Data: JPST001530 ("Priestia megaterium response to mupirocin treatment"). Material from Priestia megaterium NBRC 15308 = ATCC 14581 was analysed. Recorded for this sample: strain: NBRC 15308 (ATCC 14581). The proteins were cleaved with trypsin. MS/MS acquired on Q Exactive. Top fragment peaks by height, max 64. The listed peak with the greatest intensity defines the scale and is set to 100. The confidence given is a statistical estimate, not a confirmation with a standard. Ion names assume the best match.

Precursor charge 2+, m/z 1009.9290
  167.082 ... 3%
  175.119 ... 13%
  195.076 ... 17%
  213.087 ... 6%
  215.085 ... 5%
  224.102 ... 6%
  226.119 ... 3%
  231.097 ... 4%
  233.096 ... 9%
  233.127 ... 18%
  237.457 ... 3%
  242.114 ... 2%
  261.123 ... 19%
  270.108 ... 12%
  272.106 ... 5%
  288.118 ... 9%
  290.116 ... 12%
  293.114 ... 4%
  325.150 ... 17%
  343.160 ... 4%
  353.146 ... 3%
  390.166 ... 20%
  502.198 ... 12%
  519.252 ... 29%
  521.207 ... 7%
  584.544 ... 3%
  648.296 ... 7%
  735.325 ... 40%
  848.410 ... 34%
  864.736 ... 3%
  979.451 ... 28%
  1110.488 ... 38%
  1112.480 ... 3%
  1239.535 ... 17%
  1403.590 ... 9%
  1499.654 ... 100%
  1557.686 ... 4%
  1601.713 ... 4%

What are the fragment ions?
{"y1 +R": 175.119, "y4 +SQE": 519.252, "y5 +E": 648.296, "y6 +S": 735.325, "y7 +L": 848.410, "y8 +M": 979.451, "y9 +M": 1110.488, "y10 +E": 1239.535, "y12 +PY": 1499.654, "b2 +ET": 231.097, "b3 +G": 288.118, "b2-H2O": 213.087, "b3-H2O": 270.108, "b5-H2O": 502.198, "internal-MT-H2O": 215.085, "internal-MT": 233.096, "internal-PY-CO": 233.127, "internal-PY": 261.123, "internal-TGM-H2O": 272.106, "internal-TGM": 290.116, "internal-YE": 293.114, "internal-PYE": 390.166, "internal-PYEM": 521.207}

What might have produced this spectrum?
ETGMTPYEMMLSESQER
Estimated probability: 0.99

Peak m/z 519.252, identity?
The peak at m/z 519.252 is assigned to y4, which represents the last 4 residues (SQER), charge 1+.

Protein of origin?
Phosphoribosylformylglycinamidine synthase subunit PurL (purL, A0A0B6APX6), residues 305 to 321.

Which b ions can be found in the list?
b2 and b3.